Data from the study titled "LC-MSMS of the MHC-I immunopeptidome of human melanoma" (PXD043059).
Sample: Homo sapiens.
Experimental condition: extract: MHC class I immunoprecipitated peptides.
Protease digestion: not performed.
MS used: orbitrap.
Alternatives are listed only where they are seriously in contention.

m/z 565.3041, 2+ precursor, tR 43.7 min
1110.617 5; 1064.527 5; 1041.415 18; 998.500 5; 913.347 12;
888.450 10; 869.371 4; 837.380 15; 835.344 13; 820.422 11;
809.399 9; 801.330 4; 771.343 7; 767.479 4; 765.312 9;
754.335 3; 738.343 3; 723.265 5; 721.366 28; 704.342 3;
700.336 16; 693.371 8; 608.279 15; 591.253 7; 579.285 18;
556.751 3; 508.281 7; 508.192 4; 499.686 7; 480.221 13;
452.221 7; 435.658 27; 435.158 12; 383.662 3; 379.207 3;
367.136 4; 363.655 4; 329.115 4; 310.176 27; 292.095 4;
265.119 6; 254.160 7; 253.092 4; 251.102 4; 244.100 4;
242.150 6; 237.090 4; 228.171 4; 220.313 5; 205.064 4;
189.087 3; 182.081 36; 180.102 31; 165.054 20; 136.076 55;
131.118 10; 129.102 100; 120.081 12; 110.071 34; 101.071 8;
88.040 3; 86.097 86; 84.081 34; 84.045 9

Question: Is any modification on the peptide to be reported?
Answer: No modifications to list.

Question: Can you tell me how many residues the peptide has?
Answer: It contains 9 residues.

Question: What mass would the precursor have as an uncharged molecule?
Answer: It comes to 1128.594 Da, via (m/z − 1.00728) × 2.

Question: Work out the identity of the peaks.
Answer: 182.081 is y1 | 310.176 is y2 | 888.450 is y7 | 242.150 is b2 | 379.207 is b3 | 608.279 is b5 | 721.366 is b6 | 820.422 is b7 | 998.500 is y8-H2O | 591.253 is b5-NH3 | 704.342 is b6-NH3 | 693.371 is a6 | 367.136 is internal-HDN | 480.221 is internal-HDNI | 84.045 is Imm-Q-NH3 | 84.081 is Imm-K-NH3 | 86.097 is Imm-L/I | 88.040 is Imm-D | 101.071 is Imm-Q | 110.071 is Imm-H | 136.076 is Imm-Y

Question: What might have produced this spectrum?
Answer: LQHDNIVKY
P(correct): 99%